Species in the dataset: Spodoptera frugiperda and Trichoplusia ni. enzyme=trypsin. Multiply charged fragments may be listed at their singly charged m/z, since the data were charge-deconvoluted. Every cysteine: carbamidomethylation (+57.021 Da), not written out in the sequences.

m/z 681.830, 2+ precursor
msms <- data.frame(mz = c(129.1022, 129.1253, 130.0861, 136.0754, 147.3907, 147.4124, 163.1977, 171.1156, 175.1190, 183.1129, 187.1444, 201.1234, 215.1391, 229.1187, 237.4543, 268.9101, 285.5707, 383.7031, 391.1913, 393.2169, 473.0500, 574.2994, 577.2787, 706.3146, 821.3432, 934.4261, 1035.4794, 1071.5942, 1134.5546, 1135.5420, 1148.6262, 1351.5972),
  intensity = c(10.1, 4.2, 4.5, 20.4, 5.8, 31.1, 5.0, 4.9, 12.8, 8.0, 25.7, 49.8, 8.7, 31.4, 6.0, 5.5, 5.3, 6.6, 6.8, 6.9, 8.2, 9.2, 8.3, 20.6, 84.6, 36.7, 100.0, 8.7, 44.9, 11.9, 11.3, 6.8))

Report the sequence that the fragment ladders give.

With m/z 681.830 and charge 2+, the precursor has a neutral mass of 1361.645 Da.

y series, C-terminal residue first, counted from water plus a proton (19.018):
y1 175.1190: +156.1012 = R
y3 391.1913: +216.0723 = a gap that could be D + T, or E + S
y4 577.2787: +186.0874 = W
y5 706.3146: +129.0359 = E
y6 821.3432: +115.0286 = possibly D
y7 934.4261: +113.0829 = L/I
y8 1035.4794: +101.0533 = T
y9 1134.5546: +99.0752 = V
Delta (MH+ - last y): 228.10 = a gap that could be D + L/I, or E + V, or M + P, or N + N

From these steps alone: <228.10>VTL<115.0286>EW<216.0723>R. L is written for L/I.

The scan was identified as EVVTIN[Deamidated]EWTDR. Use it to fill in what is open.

The gap of 228.10 is EV, calculated 228.111.
The gap of 115.0286 is N[Deamidated], calculated 115.027.
The gap of 216.0723 is TD, calculated 216.075.
The whole peptide comes to 1361.646 Da, against 1361.645 measured.

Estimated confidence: 99%
Fragment annotation:
m/z 175.1190: y(1)
m/z 187.1444: int. TI-CO
m/z 201.1234: a(2)
m/z 215.1391: int. TI
m/z 229.1187: b(2)
m/z 391.1913: y(3)
m/z 577.2787: y(4)
m/z 706.3146: y(5)
m/z 821.3432: y(6)
m/z 934.4261: y(7)
m/z 1035.4794: y(8)
m/z 1134.5546: y(9)